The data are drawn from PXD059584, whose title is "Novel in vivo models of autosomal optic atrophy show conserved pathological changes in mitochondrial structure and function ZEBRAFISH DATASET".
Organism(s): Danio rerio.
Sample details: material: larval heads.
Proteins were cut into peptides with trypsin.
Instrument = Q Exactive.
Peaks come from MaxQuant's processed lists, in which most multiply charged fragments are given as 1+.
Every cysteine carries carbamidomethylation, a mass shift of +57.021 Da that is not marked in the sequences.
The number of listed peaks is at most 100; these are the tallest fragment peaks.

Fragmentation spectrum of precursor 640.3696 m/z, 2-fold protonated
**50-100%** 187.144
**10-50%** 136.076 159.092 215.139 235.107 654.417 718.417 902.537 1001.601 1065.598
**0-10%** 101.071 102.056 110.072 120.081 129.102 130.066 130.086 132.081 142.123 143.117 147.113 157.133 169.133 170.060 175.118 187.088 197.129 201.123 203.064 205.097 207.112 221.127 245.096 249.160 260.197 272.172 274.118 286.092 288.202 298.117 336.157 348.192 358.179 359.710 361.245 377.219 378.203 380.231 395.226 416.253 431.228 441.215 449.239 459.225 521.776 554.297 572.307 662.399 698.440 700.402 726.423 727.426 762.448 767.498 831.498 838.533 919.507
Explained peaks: 147.113: y1, 260.197: y2, 361.245: y3, 718.417: y6, 359.710: y6^2+, 831.498: y7, 416.253: y7^2+, 902.537: y8, 1065.598: y9, 215.139: b2, 378.203: b3, 449.239: b4, 129.102: y1-H2O, 130.086: y1-NH3, 654.417: y6-CH4SO, 700.402: y6-H2O, 767.498: y7-CH4SO, 1001.601: y9-CH4SO, 197.129: b2-H2O, 431.228: b4-H2O, 187.144: a2, 207.112: internal YA-CO, 235.107: internal YA, 245.096: internal PM(ox), 348.192: internal IYA, 358.179: internal LPM(ox), 459.225: internal PM(ox)LT, 136.076: imm. Y
Candidate sequences: {"TIYALPM(ox)LTIK": "99%"}
Calculated monoisotopic mass: 1278.7257 Da
Precursor error: -0.9 ppm
Explained intensity: 77%
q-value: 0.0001
Source protein: Leucine--tRNA ligase, cytoplasmic (lars1b, A0AC58IBG7)
Location: 372-382
Taxon: Danio rerio
Precursor neutral mass: 1278.725 Da